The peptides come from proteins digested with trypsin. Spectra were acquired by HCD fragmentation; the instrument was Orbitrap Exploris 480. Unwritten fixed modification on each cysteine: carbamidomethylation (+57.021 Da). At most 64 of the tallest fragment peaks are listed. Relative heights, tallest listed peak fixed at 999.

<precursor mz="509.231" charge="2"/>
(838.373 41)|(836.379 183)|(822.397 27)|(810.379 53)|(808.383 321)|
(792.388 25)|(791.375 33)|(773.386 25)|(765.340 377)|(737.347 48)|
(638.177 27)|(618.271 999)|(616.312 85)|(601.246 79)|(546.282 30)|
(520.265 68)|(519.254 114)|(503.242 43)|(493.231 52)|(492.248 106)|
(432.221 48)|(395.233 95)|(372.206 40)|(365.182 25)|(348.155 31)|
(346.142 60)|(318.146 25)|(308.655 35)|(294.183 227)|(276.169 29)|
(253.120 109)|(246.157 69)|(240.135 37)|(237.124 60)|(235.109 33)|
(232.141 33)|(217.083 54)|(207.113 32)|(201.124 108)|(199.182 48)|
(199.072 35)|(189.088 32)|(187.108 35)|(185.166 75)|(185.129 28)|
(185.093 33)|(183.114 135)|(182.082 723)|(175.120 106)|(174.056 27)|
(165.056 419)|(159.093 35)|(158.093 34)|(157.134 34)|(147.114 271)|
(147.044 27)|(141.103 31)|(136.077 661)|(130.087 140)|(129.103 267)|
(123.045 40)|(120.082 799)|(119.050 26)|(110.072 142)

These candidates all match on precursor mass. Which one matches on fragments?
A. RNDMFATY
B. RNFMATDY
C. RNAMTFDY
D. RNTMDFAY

RNTMDFAY, labeled D. Number of matched b and y ions: 2 for A, 2 for B, 2 for C and 7 for D.

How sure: 98%
Interpreted peaks:
182.082  y1+
253.120  y2+
372.206  b3+
503.242  b4+
618.271  b5+
765.340  b6+
836.379  b7+
235.109  y2-H2O+
601.246  b5-NH3+
737.347  a6+
808.383  a7+
120.082  imm. F
136.077  imm. Y